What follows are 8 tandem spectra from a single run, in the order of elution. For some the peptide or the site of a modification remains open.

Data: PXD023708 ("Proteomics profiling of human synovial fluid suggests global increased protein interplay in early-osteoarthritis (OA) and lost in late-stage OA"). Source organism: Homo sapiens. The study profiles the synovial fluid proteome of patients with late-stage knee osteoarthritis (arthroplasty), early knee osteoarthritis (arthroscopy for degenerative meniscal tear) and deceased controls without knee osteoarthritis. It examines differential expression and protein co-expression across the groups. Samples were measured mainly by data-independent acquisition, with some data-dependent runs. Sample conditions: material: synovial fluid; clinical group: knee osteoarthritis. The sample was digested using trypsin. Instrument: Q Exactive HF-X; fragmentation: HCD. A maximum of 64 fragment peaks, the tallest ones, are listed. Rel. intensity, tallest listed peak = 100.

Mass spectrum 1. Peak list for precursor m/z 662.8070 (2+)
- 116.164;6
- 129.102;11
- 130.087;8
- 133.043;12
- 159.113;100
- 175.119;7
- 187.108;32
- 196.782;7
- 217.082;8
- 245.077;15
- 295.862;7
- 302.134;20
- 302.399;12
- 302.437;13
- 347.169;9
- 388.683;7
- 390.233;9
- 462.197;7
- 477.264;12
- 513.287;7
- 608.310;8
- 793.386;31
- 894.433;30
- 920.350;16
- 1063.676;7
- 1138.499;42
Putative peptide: SVDETGQMSATAK
Est. probability: 99%
Could also be: none in contention
PTMs: none | Precursor error: +1.4 ppm | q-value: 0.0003 | Peptide ends: one end was not made by the enzyme | Order not fixed by the main ion series: S1-V2, G6-Q7, A10-K13
Ions assigned: y4 at 390.233 | y5 at 477.264 | y6 at 608.310 | y8 at 793.386 | y9 at 894.433 | y11 at 1138.499 | b2 at 187.108 | b3 at 302.134 | y1-H2O at 129.102 | y1-NH3 at 130.087 | y8-NH3 2+ at 388.683 | a2 at 159.113 | int. DE-CO at 217.082 | int. DE at 245.077

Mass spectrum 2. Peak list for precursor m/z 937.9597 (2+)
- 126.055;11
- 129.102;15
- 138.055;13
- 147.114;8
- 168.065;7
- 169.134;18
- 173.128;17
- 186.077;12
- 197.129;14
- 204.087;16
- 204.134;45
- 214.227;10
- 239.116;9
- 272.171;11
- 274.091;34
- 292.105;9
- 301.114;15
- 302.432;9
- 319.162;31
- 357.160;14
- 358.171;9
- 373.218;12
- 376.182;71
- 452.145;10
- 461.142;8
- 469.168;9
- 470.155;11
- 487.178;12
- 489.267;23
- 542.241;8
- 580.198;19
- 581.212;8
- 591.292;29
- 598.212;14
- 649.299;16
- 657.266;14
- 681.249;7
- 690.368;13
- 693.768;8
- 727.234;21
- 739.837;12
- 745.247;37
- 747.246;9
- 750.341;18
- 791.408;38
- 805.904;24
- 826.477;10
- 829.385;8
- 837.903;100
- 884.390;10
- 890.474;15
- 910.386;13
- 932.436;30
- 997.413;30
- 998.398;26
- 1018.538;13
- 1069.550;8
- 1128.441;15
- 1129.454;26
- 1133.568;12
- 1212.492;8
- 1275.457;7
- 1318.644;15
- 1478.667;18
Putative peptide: SIPVC[+57.0215]GQDQVTVAM[+15.9949]TPR
Est. probability: 99%
Could also be: none in contention
PTMs: carbamidomethylation on C5 and oxidation on M14 | Precursor error: +1.2 ppm | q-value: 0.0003 | Peptide ends: one end was not made by the enzyme | Order not fixed by the main ion series: S1-I2, P3-V4, G6-Q7, A13-M14, P16-R17
Ions assigned: y2 at 272.171 | y3 at 373.218 | y5 at 591.292 | y6 at 690.368 | y7 at 791.408 | y8 at 890.474 | y9 at 1018.538 | y10 at 1133.568 | y12 at 1318.644 | y13 at 1478.667 | y13 2+ at 739.837 | y15 2+ at 837.903 | y8-CH4SO at 826.477 | y15-CH4SO 2+ at 805.904 | y15-NH3 2+ at 829.385 | a2 at 173.128 | int. GQD at 301.114 | int. PVC[+57.0215] at 357.160 | int. C[+57.0215]GQD at 461.142 | int. PVC[+57.0215]GQ at 542.241 | int. PVC[+57.0215]GQD at 657.266

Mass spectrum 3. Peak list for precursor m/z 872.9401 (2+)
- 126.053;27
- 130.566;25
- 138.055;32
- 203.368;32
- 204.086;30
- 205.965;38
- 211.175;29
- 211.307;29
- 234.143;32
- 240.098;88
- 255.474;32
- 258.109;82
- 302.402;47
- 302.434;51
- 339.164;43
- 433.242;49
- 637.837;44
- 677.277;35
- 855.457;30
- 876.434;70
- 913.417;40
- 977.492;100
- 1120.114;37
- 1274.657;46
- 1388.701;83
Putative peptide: EQVGGPSLTSDLQAQSK
Est. probability: 90%
Could also be: none in contention
PTMs: none | Precursor error: +1.0 ppm | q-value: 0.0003 | Peptide ends: one end was not made by the enzyme | Order not fixed by the main ion series: E1-Q2, P6-L8, S10-Q13, A14-Q15, S16-K17
Ions assigned: y2 at 234.143 | y4 at 433.242 | y8 at 876.434 | y9 at 977.492 | y12 at 1274.657 | y12 2+ at 637.837 | y14 at 1388.701 | b2 at 258.109 | b2-H2O at 240.098 | b3-H2O at 339.164

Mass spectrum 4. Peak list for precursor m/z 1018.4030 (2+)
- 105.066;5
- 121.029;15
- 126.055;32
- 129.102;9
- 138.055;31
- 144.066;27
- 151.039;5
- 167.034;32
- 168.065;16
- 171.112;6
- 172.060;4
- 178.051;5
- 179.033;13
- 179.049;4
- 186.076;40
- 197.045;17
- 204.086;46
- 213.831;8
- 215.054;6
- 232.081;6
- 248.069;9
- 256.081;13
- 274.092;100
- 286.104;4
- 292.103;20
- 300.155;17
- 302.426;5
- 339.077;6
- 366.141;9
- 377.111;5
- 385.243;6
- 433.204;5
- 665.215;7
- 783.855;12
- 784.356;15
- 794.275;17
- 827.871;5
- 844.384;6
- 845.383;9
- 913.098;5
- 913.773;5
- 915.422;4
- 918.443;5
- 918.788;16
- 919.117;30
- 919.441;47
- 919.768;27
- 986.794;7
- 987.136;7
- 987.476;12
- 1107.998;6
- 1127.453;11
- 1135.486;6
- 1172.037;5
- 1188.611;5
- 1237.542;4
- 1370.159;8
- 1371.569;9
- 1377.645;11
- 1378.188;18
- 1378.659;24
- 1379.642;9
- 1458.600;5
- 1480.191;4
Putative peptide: SC[+57.0215]ESNSPFPVHPGTAEC[+57.0215]C[+57.0215]
Est. probability: 85%
Could also be: none in contention
PTMs: carbamidomethylation on C2, carbamidomethylation on C17 and carbamidomethylation on C18 | Precursor error: +2.2 ppm | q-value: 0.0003 | Peptide ends: one end was not made by the enzyme | Order not fixed by the main ion series: S1-C2, S4-N5, P7-F8, P9-H11, P12-E16
Ions assigned: y1 at 179.049 | y2 at 339.077 | y7 at 794.275 | y10 at 1127.453 | y12 at 1371.569 | y13 at 1458.600 | b2 at 248.069 | b3 at 377.111 | b6 at 665.215

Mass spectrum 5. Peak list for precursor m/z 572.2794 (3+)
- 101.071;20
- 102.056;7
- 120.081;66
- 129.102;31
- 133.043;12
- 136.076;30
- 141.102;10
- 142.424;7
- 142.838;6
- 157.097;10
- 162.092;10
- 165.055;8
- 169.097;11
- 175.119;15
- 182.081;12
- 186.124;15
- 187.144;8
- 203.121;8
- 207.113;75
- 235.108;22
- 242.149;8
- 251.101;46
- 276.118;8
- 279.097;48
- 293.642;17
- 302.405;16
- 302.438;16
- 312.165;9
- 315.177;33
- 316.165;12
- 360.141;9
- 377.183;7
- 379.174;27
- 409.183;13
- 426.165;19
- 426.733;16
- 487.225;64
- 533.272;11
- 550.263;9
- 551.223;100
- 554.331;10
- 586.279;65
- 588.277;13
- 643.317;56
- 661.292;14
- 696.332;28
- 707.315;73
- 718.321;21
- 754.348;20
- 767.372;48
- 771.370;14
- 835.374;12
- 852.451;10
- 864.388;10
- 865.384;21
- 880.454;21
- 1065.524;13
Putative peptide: SFFK[+57.0215]EALQGVGDM[+15.9949]GR
Est. probability: 65%
Could also be: SFFKE[+57.0215]ALQGVGDM[+15.9949]GR (5%)
The fragments leave the site open.
Ions assigned under the best match: y1 at 175.119 | y3 at 379.174 | y5 at 551.223 | y5 2+ at 276.118 | y7 at 707.315 | y8 at 835.374 | b2 at 235.108 | b5 at 696.332 | b6 at 767.372 | b7 at 880.454 | b9 at 1065.524 | b9 2+ at 533.272 | y3-CH4SO at 315.177 | y5-CH4SO at 487.225 | y7-CH4SO at 643.317 | y8-CH4SO at 771.370 | y8-H2O 2+ at 409.183 | b4-NH3 at 550.263 | a2 at 207.113 | int. GV-CO at 129.102 | int. GV at 157.097 | int. LQ at 242.149 | immonium Q at 101.071 | immonium E at 102.056 | immonium F at 120.081

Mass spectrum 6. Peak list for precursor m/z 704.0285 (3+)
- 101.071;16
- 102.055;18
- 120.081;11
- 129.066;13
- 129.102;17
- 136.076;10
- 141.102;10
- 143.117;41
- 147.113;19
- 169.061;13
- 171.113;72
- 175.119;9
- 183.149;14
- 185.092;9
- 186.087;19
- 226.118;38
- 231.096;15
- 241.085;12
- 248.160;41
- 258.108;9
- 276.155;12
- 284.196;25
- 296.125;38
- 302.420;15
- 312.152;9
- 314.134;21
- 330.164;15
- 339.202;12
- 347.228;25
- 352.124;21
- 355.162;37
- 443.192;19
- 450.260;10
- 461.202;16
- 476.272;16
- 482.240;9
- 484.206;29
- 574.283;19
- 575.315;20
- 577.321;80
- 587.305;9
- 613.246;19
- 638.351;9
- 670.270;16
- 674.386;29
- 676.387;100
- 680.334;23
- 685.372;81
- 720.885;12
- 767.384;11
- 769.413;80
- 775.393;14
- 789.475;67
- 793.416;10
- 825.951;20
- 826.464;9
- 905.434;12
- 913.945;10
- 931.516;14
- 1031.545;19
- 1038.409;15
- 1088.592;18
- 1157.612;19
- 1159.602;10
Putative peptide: AVLPQEEEGS[-18.0106]GGGQLVTEVTK
Est. probability: 70%
Could also be: AVLPQEEE[-18.0106]GSGGGQLVTEVTK (15%); AVLPQEE[-18.0106]EGSGGGQLVTEVTK (5%)
The fragments leave the site open.
Ions assigned under the best match: y1 at 147.113 | y2 at 248.160 | y3 at 347.228 | y4 at 476.272 | y5 at 577.321 | y6 at 676.387 | y7 at 789.475 | y11 at 1088.592 | y12 at 1157.612 | y18 2+ at 913.945 | b2 at 171.113 | b3 at 284.196 | b6 at 638.351 | b7 at 767.384 | y1-H2O at 129.102 | y8-H2O 2+ at 450.260 | y18-NH3 2+ at 905.434 | a2 at 143.117 | int. VTE at 330.164 | int. LPQ at 339.202 | int. PQE at 355.162 | int. PQEE at 484.206 | int. PQEEE at 613.246 | int. PQEEEG at 670.270 | immonium Q at 101.071 | immonium E at 102.055

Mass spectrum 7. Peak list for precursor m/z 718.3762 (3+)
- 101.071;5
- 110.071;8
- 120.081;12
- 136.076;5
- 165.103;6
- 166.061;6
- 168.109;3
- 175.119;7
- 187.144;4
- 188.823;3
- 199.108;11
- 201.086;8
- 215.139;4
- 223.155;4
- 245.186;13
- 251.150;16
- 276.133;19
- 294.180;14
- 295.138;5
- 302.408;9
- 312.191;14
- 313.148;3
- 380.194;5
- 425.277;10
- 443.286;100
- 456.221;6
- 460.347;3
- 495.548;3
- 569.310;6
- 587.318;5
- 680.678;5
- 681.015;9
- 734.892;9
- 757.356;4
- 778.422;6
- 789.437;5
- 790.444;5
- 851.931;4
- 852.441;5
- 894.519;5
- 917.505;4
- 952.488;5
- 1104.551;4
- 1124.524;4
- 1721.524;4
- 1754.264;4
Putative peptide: LHEAFSPVSYQH[+57.0215]DLALLR
Est. probability: 35%
Could also be: none in contention
Ions assigned: y1 at 175.119 | y7 at 894.519 | y12 2+ at 734.892 | y13 2+ at 778.422 | b2 at 251.150 | b3 at 380.194 | a2 at 223.155 | immonium Q at 101.071 | immonium H at 110.071 | immonium F at 120.081 | immonium Y at 136.076

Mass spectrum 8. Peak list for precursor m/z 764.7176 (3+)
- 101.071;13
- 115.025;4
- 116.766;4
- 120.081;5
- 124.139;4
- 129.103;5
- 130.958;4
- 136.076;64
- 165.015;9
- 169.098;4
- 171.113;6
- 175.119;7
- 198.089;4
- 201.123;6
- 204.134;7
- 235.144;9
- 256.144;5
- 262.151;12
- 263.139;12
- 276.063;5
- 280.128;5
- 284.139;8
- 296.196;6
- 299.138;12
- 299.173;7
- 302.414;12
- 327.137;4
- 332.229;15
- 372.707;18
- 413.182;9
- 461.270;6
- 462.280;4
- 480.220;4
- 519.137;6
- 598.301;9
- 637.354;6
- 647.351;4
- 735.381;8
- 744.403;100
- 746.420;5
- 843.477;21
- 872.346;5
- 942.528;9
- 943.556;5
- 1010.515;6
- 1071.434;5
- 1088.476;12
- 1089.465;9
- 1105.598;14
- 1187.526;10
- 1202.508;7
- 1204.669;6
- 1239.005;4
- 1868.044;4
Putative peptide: LGQSLDC[+57.0215]NAEVYVVPWEK[+57.0215]K
Est. probability: 55%
Could also be: LGQSLDC[+57.0215]NAEVYVVPWEKK[+57.0215] (20%)
The fragments leave the site open.
Ions assigned under the best match: y2 at 332.229 | y3 at 461.270 | y4 at 647.351 | y5 at 744.403 | y5 2+ at 372.707 | y6 at 843.477 | y7 at 942.528 | y8 at 1105.598 | y9 at 1204.669 | b2 at 171.113 | b3 at 299.173 | b10 at 1088.476 | b11 at 1187.526 | y1-H2O at 129.103 | b10-NH3 at 1071.434 | int. SL at 201.123 | int. VY-CO at 235.144 | int. PW-CO at 256.144 | int. VY at 263.139 | int. DC[+57.0215] at 276.063 | int. PW at 284.139 | int. VVP at 296.196 | int. PWE at 413.182 | int. PWEK[+57.0215] at 598.301 | immonium Q at 101.071 | immonium Y at 136.076